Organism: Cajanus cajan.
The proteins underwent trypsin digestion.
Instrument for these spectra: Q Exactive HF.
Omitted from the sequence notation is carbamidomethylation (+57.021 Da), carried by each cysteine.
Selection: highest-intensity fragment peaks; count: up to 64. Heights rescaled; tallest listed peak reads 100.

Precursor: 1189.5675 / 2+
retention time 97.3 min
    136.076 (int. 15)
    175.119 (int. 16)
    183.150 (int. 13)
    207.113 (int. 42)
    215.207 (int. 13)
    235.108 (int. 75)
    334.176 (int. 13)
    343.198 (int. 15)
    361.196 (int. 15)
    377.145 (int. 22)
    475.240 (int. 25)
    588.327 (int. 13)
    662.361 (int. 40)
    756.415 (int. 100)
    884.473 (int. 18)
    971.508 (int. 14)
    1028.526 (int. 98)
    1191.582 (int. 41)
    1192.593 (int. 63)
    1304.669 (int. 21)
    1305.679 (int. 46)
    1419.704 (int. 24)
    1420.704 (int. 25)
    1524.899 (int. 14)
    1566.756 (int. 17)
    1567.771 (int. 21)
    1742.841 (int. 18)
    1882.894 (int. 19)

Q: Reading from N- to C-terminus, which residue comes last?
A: R (arginine).

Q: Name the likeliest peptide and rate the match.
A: SFVYNSNFDLYGSQPALNWR, probability 99%

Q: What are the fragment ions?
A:
756.415: y6
1028.526: y9
235.108: b2
207.113: a2
1191.582: y10
1420.704: y12 iso1
475.240: y3
1419.704: y12
377.145: int. NFD
1304.669: y11
1567.771: y13 iso1
884.473: y7
1566.756: y13
175.119: y1
136.076: imm(Y)
361.196: y2
971.508: y8
588.327: y4
334.176: b3

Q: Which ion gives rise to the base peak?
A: m/z 756.415 is y6: the last 6 residues (PALNWR), charge 1+.